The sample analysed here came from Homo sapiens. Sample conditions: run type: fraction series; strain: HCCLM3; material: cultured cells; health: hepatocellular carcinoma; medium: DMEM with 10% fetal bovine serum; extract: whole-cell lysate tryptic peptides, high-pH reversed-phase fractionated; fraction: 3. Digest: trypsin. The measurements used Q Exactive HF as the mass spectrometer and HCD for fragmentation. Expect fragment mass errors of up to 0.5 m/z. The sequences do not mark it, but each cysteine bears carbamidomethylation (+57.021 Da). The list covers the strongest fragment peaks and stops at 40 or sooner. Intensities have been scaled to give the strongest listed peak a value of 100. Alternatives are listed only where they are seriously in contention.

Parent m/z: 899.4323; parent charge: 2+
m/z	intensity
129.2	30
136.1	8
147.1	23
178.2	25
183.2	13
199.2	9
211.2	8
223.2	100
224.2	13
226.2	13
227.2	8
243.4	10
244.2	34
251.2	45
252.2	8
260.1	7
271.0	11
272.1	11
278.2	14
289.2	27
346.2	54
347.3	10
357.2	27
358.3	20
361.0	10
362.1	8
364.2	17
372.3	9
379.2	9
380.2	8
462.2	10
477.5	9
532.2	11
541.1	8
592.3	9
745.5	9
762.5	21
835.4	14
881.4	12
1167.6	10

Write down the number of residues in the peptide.
The peptide has 15 residues.

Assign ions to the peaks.
* 147.1 = y1+
* 244.2 = y2+
* 372.3 = y3+
* 532.2 = y4+
* 745.5 = y6+
* 251.2 = b2+
* 364.2 = b3+
* 477.5 = b4+
* 592.3 = b5+
* 1167.6 = b10+
* 129.2 = y1-H2O+
* 226.2 = y2-H2O+
* 346.2 = b3-H2O+
* 223.2 = a2+

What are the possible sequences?
HILLDCGEDNVCKPK - very high

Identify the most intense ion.
Peak m/z 223.2 -> a2+: the first 2 residues (HI), charge 1+, minus CO.

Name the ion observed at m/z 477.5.
The peak at m/z 477.5 is the ion b4+, which here means the first 4 residues (HILL), charge 1+.

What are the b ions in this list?
b2, b3, b4, b5 and b10.

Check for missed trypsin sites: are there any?
Count: 0.